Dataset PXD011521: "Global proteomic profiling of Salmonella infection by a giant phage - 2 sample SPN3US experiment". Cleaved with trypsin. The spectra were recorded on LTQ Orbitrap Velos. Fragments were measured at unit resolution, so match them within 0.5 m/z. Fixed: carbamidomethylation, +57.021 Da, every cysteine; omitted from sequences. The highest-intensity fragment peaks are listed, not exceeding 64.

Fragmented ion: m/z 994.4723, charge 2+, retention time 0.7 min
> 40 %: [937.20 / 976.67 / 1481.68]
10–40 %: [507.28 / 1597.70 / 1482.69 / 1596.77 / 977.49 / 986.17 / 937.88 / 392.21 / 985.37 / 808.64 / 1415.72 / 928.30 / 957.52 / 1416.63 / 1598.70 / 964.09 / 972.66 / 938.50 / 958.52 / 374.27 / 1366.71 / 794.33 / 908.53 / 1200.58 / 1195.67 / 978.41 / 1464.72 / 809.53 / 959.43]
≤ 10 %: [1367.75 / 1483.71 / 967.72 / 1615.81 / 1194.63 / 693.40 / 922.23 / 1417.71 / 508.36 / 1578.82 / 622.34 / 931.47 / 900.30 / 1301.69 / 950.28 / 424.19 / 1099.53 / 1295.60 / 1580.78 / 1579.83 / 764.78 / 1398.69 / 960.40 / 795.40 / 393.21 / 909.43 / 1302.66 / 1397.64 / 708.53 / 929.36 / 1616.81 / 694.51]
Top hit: DGSISINTTK(me)YTADDGTSK 0.90
Calculated monoisotopic mass: 1986.9382 Da; Error: -4.1 ppm; Share of listed intensity explained: 63%; Bonds covered: 14 of 18; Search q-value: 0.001; Measured neutral mass: 1986.930 Da
Fragment matches: 937.20: y_18²⁺ | 1481.68: b_14 | 507.28: y_5 | 1597.70: b_15 13C | 1482.69: b_14 13C | 1596.77: b_15 | 392.21: y_4 | 985.37: parent-H2O²⁺ | 808.64: y_15²⁺ | 1415.72: y_13 | 957.52: y_9 | 1416.63: y_13 13C | 958.52: y_9 13C | 374.27: y_4-H2O | 1366.71: b_13 | 794.33: y_8 | 908.53: y_17²⁺ | 1200.58: y_11 | 1464.72: b_14-NH3 | 1367.75: b_13 13C | 1615.81: y_15 | 1194.63: b_11 | 693.40: y_7 | 508.36: y_5 13C | 1578.82: b_15-H2O | 622.34: y_6 | 1301.69: y_12 | 1099.53: y_10 | 1295.60: b_12 | 764.78: y_14²⁺ | 1398.69: y_13-NH3 | 795.40: y_8 13C | 393.21: y_4 13C | 1302.66: y_12 13C | 1397.64: y_13-H2O | 708.53: y_13²⁺ | 1616.81: y_15 13C